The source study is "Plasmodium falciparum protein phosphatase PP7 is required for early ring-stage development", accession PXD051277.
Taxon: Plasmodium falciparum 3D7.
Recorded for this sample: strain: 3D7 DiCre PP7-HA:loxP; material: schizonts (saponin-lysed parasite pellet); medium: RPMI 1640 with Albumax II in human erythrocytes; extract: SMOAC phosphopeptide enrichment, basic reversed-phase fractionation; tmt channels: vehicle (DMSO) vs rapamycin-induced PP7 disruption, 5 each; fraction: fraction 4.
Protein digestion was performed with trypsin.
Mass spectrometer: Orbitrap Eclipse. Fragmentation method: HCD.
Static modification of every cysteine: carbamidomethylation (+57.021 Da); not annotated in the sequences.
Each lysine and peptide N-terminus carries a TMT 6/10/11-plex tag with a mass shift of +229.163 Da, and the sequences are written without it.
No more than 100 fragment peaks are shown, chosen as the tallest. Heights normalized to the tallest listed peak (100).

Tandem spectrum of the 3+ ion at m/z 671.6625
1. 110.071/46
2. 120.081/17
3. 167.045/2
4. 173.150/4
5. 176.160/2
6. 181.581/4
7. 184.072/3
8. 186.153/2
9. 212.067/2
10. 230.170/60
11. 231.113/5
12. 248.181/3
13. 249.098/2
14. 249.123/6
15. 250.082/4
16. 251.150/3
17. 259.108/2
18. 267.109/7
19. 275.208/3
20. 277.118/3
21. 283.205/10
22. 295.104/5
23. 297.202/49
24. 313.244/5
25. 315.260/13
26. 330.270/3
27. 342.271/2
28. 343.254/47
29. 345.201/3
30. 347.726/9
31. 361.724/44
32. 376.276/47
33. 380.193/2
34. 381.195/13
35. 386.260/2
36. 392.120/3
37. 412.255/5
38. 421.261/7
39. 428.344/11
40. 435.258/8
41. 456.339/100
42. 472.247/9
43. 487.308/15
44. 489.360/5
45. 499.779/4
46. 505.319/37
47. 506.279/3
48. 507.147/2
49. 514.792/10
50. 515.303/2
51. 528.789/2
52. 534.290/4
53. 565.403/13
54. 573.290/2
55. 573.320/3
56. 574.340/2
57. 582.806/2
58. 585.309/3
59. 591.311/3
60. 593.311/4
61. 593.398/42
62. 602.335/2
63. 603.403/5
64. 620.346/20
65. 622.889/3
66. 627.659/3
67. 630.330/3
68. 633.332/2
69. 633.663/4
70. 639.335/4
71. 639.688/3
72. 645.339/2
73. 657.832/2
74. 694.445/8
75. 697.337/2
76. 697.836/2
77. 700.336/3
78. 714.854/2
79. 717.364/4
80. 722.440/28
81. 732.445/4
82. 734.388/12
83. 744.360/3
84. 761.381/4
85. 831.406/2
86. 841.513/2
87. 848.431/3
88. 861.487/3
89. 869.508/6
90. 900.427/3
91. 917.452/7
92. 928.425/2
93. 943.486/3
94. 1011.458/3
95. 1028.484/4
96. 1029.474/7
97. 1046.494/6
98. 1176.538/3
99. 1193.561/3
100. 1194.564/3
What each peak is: 376.276 y1; 505.319 y2; 620.346 y3; 734.388 y4; 848.431 y5; 343.254 b1; 456.339 b2; 593.398 b3; 297.202 b3(2+); 722.440 b4; 361.724 b4(2+); 869.508 b5; 435.258 b5(2+); 499.779 b6(2+); 487.308 y2-18; 602.335 y3-18; 717.364 y4-17; 831.406 y5-17; 917.452 y6-98; 1046.494 y7-98; 1193.561 y8-98; 534.290 b7-98(2+); 591.311 b8-98(2+); 315.260 a1; 428.344 a2; 565.403 a3; 694.445 a4; 841.513 a5; 249.098 int. HE-18; 249.123 int. EF-28; 251.150 int. IH; 259.108 int. EF-18; 267.109 int. HE; 277.118 int. EF; 380.193 int. IHE; 110.071 imm(H); 120.081 imm(F); 230.170 intact tag; 1194.564 y8-98+i
Likeliest peptide: LIHEFES[+79.9663]NNDEK
ID confidence: firm, 99%
Next best: -
PTMs: phosphorylation on S7; Molecular formula: C79[13C]8H136N19[15N]2O31P; Theoretical neutral mass: 2011.9658 Da; Error: -0.1 ppm; Source protein: Bromodomain protein, putative (PF3D7_1234100, Q8I581); Neutral mass: 2011.966 Da